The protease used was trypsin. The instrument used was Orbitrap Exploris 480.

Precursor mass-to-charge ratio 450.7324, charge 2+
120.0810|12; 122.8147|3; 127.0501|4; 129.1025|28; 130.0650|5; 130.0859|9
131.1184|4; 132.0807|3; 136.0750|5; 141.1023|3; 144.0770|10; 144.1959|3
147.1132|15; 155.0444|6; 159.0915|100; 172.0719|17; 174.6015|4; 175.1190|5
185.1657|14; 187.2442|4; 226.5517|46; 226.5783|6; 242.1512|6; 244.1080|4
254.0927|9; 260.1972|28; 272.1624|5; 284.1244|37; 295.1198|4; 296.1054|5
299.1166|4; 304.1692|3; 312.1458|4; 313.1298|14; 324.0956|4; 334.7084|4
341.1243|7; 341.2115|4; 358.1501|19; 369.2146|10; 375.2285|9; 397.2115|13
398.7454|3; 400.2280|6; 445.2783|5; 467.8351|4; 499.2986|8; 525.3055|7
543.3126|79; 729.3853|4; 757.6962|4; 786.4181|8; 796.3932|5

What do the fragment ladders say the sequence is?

Taking the precursor at m/z 450.7324 with its charge of 2+, we get a neutral mass of 899.450 Da.

From a start of water plus a proton (19.018), the y ions read from the C-terminal end:
y1 147.1132: +128.0954 = K
y2 260.1972: +113.0840 = L/I
y3 375.2285: +115.0313 = D
y5 543.3126: +168.0841 = a gap, perhaps A + P
y6 729.3853: +186.0727 = W
y7 786.4181: +57.0328 = G
MH+ minus the last y ion: 114.04 = N

The b ions, taken from the N-terminus, build up from a proton (1.007):
b2 172.0719: +171.0646 = a gap, perhaps G + N
b3 358.1501: +186.0782 = W

Partial sequence: NGW<gap 168.0841>DLK. L is written for L/I.

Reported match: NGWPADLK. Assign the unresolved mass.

Gap 168.0841 -> PA (168.090)
Peptide mass: 899.450 Da (calculated).

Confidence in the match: 99%
Labelled peaks:
y1-H2O: 129.10
y1-NH3: 130.09
a2: 144.08
y1: 147.11
b2-NH3: 155.04
immonium W: 159.09
b2: 172.07
internal-GW: 244.11
y2: 260.20
y5 2+: 272.16
internal-PAD: 284.12
b3-NH3: 341.12
b3: 358.15
y3: 375.23
internal-PADL: 397.21
y5-H2O: 525.31
y5: 543.31
y6: 729.39
y7: 786.42